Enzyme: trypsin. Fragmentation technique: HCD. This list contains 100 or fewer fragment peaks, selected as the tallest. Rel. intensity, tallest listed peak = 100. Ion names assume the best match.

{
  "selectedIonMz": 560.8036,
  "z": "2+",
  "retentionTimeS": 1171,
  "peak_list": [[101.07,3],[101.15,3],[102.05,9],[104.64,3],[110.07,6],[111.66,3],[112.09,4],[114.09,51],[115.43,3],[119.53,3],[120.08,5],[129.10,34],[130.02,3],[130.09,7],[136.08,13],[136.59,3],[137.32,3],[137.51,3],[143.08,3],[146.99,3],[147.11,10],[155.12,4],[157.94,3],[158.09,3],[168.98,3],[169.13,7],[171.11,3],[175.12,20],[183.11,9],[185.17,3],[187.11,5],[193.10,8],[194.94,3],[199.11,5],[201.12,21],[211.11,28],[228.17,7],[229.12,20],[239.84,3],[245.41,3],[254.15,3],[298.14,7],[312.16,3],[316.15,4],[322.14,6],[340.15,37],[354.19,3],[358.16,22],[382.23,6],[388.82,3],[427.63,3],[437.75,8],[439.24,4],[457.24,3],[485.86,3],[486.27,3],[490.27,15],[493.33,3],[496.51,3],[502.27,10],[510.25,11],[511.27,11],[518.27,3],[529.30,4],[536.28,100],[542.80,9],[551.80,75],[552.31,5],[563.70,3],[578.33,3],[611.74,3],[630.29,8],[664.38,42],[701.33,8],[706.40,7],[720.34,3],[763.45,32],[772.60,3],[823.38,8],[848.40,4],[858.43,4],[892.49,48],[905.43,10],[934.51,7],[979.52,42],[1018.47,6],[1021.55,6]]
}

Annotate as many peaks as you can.
175.12 (y1+), 439.24 (y3+), 536.28 (y4+), 664.38 (y5+), 763.45 (y6+), 382.23 (y6++), 892.49 (y7+), 979.52 (y8+), 490.27 (y8++), 229.12 (b2+), 358.16 (b3+), 457.24 (b4+), 158.09 (y1-NH3+), 518.27 (y4-H2O+), 437.75 (y7-H2O++), 211.11 (b2-H2O+), 340.15 (b3-H2O+), 114.09 (a1+), 201.12 (a2+), 551.80 (precursor-H2O++), 171.11 (PT-CO internal), 199.11 (PT internal), 228.17 (VK internal), 298.14 (SEV-H2O internal), 316.15 (SEV internal), 102.05 (imm(E)), 112.09 (imm(R-NH3)), 136.08 (imm(Y))

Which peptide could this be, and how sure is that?
[+42.0106]-VSEVKPTYR (99%)